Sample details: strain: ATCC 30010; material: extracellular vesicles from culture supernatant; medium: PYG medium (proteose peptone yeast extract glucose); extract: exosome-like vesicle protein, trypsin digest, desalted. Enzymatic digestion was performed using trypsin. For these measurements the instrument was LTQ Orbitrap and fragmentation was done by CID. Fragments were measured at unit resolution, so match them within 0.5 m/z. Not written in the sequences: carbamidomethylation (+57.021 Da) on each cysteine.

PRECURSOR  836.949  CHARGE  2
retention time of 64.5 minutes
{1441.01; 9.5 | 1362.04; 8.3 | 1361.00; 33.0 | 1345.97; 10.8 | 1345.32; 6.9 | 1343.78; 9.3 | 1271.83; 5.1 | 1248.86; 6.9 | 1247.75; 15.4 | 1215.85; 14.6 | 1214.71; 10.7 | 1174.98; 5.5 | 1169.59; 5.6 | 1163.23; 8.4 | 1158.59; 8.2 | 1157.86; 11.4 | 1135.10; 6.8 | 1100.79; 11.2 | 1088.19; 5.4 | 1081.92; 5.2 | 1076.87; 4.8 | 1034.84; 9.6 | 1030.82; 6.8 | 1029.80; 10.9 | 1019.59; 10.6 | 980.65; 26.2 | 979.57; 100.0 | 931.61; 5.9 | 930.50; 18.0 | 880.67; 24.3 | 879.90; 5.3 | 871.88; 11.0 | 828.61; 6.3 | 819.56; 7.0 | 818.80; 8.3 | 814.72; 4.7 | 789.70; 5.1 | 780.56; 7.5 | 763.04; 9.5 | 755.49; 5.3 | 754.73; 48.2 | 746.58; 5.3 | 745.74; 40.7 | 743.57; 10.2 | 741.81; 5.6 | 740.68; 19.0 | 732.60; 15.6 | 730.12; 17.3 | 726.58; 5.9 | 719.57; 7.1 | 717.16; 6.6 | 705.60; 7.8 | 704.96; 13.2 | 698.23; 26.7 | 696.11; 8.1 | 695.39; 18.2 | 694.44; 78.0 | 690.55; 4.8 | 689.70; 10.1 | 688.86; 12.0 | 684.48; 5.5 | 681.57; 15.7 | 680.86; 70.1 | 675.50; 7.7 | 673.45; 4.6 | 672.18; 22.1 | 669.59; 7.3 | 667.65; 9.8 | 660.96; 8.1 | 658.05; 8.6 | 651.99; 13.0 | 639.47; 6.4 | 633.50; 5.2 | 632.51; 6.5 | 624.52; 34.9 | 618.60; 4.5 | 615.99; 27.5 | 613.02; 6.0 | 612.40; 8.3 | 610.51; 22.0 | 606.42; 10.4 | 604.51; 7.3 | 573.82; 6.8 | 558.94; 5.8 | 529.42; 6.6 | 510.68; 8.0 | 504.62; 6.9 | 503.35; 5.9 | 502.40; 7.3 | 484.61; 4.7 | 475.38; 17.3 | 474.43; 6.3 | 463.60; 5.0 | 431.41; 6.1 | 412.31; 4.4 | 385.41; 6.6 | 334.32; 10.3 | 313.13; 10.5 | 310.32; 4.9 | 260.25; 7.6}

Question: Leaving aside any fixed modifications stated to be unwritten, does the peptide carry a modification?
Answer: No, there is none to report.

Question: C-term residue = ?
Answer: Phenylalanine (F).

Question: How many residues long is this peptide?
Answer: 16 residues long.

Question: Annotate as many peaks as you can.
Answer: 313.13 is y(2)+ +FF, 694.44 is y(6)+, 930.50 is y(8)+ +HV, 1029.80 is y(9)+ +V, 1100.79 is y(10)+ +A, 1157.86 is y(11)+ +G, 1214.71 is y(12)+ +G, 1345.97 is y(13)+ +M, 673.45 is y(13)++, 730.12 is y(14)++ +I, 780.56 is y(15)++ +T, 743.57 is b(8)+, 880.67 is b(9)+ +H, 979.57 is b(10)+ +V, 1247.75 is b(13)+ +PGN, 624.52 is b(13)++, 1361.00 is b(14)+ +L, 680.86 is b(14)++, 754.73 is b(15)++ +F, 310.32 is b(3)-H2O+, 1343.78 is b(14)-NH3+, 431.41 is a(4)+, 695.39 is y(6)+ isotope, 931.61 is y(8)+ isotope, 980.65 is b(10)+ isotope, 1030.82 is y(9)+ isotope, 1248.86 is b(13)+ isotope, 1362.04 is b(14)+ isotope

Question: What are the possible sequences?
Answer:
1) ITIMGGAVHVPGNLFF, high, 99%

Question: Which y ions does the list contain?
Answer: y2, y6, y8, y9, y10, y11, y12, y13, y14 and y15.

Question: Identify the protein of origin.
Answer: Inosineuridine preferring nucleoside hydrolase family protein (ACA1_101060, L8GG65), residues 173 to 188.

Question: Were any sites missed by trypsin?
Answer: None present.